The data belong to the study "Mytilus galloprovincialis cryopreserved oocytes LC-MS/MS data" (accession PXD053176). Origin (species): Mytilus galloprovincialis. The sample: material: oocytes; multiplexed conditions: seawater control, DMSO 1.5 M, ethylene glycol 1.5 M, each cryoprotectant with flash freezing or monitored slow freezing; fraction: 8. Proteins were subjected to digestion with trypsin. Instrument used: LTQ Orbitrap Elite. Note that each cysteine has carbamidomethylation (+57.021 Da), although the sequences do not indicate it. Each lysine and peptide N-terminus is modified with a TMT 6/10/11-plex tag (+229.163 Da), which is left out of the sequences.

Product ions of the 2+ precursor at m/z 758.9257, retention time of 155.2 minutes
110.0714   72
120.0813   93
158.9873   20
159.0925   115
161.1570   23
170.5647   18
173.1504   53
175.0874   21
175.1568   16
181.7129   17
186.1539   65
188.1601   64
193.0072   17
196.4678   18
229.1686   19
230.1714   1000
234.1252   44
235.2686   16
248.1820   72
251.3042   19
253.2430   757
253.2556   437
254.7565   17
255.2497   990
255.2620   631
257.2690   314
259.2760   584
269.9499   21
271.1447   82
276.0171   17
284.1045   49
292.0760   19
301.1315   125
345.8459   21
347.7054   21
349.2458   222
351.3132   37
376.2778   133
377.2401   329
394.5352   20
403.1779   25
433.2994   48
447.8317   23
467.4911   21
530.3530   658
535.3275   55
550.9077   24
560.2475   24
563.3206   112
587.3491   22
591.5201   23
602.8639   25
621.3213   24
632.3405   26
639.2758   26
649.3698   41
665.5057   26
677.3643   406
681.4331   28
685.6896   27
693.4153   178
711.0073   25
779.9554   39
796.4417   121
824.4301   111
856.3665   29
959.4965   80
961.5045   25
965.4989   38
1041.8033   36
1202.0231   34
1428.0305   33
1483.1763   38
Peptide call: FWNFYPGK
Conf.: almost certain
PTMs: only the fixed ones; Elemental formula: C71[13C]8H107N13[15N]2O15; Monoisotopic mass: 1515.8280 Da; Cleavages seen: 7 of 7; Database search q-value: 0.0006; Protein match: Uncharacterized protein (MGAL_10B049627, A0A8B6C2K6); Position in protein: 290-297; Observed mass: 1515.837 Da; Residues the ladder does not order: none
Peak labels: y1 at 376.2778; y2 at 433.2994; y3 at 530.3530; y4 at 693.4153; b1 at 377.2401; b2 at 563.3206; b3 at 677.3643; b4 at 824.4301; a1 at 349.2458; a2 at 535.3275; a3 at 649.3698; a4 at 796.4417; imm F at 120.0813; imm W at 159.0925; whole tag at 230.1714